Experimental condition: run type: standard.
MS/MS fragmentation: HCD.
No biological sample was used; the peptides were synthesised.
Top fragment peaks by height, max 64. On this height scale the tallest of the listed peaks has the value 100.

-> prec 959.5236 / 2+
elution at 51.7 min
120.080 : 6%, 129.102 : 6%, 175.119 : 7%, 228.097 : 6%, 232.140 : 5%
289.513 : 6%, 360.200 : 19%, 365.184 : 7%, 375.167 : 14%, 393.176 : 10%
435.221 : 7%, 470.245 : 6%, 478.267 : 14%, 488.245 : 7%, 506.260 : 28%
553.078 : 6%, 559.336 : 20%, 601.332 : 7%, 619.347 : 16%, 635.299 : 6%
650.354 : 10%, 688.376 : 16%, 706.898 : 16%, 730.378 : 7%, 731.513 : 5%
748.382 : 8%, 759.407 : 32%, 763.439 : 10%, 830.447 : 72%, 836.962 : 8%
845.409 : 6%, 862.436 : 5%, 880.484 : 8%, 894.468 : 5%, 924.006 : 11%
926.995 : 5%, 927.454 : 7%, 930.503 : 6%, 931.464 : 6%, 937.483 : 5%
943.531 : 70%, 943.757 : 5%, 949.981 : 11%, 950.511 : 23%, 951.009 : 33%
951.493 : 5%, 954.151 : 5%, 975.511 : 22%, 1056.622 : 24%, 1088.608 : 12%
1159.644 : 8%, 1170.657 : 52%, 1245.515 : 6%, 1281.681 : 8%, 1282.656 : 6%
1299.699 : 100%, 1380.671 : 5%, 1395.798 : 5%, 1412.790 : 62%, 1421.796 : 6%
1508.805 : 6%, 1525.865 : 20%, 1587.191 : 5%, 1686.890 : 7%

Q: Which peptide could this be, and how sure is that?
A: ASSFLIENLLAAEAKGAGR 99%

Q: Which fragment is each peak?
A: 1299.699 [y13+], 830.447 [y9+], 943.531 [y10+], 1412.790 [y14+], 1170.657 [y12+], 951.009 [parent-NH3++], 759.407 [y8+], 506.260 [b5+], 1056.622 [y11+], 950.511 [parent-H2O++], 975.511 [b9+], 559.336 [y6+], 1525.865 [y15+], 360.200 [y4+], 706.898 [y14++], 619.347 [b6+], 688.376 [y7+], 478.267 [a5+], 375.167 [b4-H2O+], 1088.608 [b10+], 924.006 [y18++], 393.176 [b4+], 650.354 [y13++], 763.439 [y15++], 748.382 [b7+], 1281.681 [y13-H2O+], 880.484 [y17++], 1159.644 [b11+], 836.962 [y16++], 175.119 [y1+], 435.221 [int. SSFL], 488.245 [b5-H2O+], 365.184 [a4+], 730.378 [b7-H2O+], 601.332 [b6-H2O+], 1686.890 [b17+], 1282.656 [y13-NH3+], 845.409 [b8-NH3+], 228.097 [b3-H2O+], 120.080 [imm F], 232.140 [y2+], 862.436 [b8+]